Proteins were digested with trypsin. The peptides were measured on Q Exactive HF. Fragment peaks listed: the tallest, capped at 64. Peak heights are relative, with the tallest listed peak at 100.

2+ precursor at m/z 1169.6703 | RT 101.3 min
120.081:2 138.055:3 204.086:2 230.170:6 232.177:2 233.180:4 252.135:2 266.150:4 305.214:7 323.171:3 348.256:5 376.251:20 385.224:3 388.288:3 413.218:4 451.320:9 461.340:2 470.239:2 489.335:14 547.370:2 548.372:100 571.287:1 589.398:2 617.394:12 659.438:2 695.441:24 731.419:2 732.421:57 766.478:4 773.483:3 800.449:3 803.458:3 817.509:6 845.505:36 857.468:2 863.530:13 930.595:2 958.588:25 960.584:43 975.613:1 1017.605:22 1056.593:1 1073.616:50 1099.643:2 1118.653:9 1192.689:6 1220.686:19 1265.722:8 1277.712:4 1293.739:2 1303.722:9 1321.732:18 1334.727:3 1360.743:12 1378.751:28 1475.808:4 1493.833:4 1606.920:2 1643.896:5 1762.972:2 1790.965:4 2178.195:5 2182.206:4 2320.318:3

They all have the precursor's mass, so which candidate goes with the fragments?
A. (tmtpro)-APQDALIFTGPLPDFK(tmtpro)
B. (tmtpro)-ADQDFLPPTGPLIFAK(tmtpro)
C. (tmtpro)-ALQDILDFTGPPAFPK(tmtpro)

Final answer: C, (tmtpro)-ALQDILDFTGPPAFPK(tmtpro). How many b and y ions does each candidate match? 2 for A, 2 for B and 24 for C.

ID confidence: high, 99%
Peak labels: F immonium = 120.081, int. GPP = 252.135, int. PPA = 266.150, tag ion = 305.214, int. GPPA = 323.171, a1 = 348.256, b1 = 376.251, int. PPAF = 413.218, y1 = 451.320, a2 = 461.340, b2 = 489.335, y2 = 548.372, a3 = 589.398, b3 = 617.394, y3 = 695.441, b4 = 732.421, y4 = 766.478, a5 = 817.509, b5 = 845.505, y5 = 863.530, a6 = 930.595, b6 = 958.588, y6 = 960.584, y7 = 1017.605, b7-NH3 = 1056.593, b7 = 1073.616, y8 = 1118.653, a8 = 1192.689, b8 = 1220.686, y9 = 1265.722, a9 = 1293.739, b9-H2O = 1303.722, b9 = 1321.732, b10-H2O = 1360.743, b10 = 1378.751, b11 = 1475.808, y11 = 1493.833, y12 = 1606.920, b13 = 1643.896, a14 = 1762.972, b14 = 1790.965